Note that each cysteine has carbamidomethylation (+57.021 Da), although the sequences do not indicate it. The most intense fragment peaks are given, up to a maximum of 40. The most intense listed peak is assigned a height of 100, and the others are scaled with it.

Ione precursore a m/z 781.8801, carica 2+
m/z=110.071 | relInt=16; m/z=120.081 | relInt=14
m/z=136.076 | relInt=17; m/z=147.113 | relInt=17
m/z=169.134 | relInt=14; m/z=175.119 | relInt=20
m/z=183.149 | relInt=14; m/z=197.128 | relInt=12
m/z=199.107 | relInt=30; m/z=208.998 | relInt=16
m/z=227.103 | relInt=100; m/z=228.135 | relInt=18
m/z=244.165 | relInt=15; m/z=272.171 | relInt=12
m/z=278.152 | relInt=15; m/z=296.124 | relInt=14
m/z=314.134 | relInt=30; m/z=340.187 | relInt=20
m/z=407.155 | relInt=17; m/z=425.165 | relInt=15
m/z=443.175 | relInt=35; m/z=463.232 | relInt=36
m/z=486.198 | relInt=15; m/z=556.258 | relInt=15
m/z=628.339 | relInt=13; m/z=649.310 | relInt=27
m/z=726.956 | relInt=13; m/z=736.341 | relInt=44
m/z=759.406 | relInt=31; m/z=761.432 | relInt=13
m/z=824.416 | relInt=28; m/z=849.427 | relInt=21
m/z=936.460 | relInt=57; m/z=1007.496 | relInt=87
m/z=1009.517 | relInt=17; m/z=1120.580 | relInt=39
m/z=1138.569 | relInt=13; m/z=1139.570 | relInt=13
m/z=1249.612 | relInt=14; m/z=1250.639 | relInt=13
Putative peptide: (+42.01)-SSPEIASLSWGQMK
Estimated confidence: 95%
Modified residues: acetylation on the N-terminus
Cleavages seen: 10 of 13
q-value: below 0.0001
Protein match: Mth938 domain-containing protein (AAMDC, Q32PA8)
Residues: 2-15
Species: Bos taurus
Fragment assignments: 147.11 is y1; 199.11 is int. PE-CO; 227.10 is int. PE; 278.15 is y2; 296.12 is b3-H2O; 314.13 is b3; 340.19 is int. PEI; 425.17 is b4-H2O; 443.18 is b4; 463.23 is y4; 556.26 is b5; 649.31 is y5; 736.34 is y6; 849.43 is y7; 936.46 is y8; 1007.50 is y9; 1120.58 is y10; 1249.61 is y11

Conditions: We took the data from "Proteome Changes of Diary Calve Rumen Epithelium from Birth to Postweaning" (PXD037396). Sample source (organism): Bos taurus. Experimental condition: strain: Holstein; material: rumen epithelium. Digestion was done with trypsin. Fragment spectra were generated by HCD and measured on Q Exactive HF.